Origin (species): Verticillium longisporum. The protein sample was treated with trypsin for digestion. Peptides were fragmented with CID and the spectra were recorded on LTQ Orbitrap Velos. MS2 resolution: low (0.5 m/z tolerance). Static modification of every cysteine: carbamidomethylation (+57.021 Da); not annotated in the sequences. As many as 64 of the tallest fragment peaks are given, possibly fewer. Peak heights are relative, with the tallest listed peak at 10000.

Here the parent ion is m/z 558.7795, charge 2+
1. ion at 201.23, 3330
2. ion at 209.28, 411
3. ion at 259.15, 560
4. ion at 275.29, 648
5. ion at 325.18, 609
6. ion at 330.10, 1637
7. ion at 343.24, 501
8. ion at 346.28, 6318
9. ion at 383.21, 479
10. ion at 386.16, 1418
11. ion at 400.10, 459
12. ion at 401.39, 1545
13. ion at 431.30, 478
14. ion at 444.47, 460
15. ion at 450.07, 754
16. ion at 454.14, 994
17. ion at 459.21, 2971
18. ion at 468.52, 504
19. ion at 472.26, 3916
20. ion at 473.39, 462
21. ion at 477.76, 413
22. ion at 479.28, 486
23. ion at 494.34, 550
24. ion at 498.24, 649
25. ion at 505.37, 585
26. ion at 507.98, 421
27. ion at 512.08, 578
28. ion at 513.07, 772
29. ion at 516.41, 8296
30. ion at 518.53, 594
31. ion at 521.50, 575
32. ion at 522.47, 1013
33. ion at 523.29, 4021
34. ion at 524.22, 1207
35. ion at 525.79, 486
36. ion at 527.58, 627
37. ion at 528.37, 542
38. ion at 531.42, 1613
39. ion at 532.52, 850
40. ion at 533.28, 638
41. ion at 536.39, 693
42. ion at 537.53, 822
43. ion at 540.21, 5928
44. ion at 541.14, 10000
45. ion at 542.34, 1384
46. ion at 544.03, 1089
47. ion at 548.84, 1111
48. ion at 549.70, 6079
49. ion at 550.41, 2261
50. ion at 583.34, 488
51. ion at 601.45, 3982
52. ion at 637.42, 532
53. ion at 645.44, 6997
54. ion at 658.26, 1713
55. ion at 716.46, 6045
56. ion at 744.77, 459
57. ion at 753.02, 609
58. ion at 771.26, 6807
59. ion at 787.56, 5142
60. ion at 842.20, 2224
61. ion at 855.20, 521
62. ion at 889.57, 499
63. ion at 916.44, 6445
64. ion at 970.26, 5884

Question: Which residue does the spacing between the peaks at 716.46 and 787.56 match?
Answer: The step is 71.10; alanine (A) has residue mass 71.04 and matches it.

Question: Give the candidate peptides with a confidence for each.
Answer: AEEAAEGIAQK (confidence 99%)

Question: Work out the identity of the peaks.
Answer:
ion	m/z
b2	201.23
y2	275.29
b3	330.10
y3	346.28
b4-18	383.21
b4	401.39
b5-18	454.14
y4	459.21
b5	472.26
b5 M+1	473.39
y5	516.41
y10^2	523.29
precursor-18^2	549.70
b6-18	583.34
b6	601.45
y6	645.44
b7	658.26
y7	716.46
b8	771.26
y8	787.56
b9	842.20
y9	916.44
b10	970.26